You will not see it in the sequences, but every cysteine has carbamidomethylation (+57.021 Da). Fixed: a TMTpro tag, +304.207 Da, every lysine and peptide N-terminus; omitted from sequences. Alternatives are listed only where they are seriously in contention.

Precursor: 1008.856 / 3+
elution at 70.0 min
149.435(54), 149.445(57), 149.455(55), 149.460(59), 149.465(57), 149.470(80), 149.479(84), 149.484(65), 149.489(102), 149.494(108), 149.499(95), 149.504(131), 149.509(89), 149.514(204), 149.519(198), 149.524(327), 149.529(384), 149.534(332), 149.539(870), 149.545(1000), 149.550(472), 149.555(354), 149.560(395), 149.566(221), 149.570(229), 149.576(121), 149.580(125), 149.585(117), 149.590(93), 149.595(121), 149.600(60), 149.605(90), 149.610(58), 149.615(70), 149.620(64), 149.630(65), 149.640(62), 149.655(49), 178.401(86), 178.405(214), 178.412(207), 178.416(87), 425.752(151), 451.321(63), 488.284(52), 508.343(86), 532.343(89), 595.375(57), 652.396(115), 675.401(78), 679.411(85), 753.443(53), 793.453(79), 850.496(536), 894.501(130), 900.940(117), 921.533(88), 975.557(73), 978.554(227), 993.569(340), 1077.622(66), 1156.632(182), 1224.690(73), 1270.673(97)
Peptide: QVFNTVYNSDDNVFVGAPTGSGK
ID confidence: high
Next best: none found
Modified residues: only the fixed ones; Chemical formula: C122[13C]14H208N30[15N]4O43; Calculated mass: 3023.5486 Da; Share of listed intensity explained: 25%; Backbone bonds with an ion: 17 of 22; Source protein: U5 small nuclear ribonucleoprotein 200 kDa helicase (SNRNP200, O75643); Residues: 1334-1356; Organism: Homo sapiens; Observed mass: 3023.546 Da; Specificity: one end was not made by the enzyme; Stretches of unproven order: Q1-V2, S9-V13
Fragment ions: 425.752 y6²⁺ | 451.321 y1 | 508.343 y2 | 532.343 b2 | 595.375 y3 | 652.396 y4 | 679.411 b3 | 753.443 y5 | 793.453 b4 | 850.496 y6 | 894.501 b5 | 921.533 y7 | 975.557 b6-H2O | 978.554 y8 | 993.569 b6 | 1077.622 y9 | 1156.632 b7 | 1224.690 y10 | 1270.673 b8

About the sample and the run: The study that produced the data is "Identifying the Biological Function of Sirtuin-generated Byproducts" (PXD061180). Species sampled: Homo sapiens. Sample conditions: strain: HCT116; material: cell lysate; extract: soluble fraction after 48-58 °C heat gradient; multiplexed treatments: water control, O-acetyl-ADP-ribose, ADP-ribose, nicotinamide, NAD, AMP (1 mM each). Cleaved with trypsin. The instrument in this experiment was Orbitrap Fusion Lumos; ions were fragmented by HCD.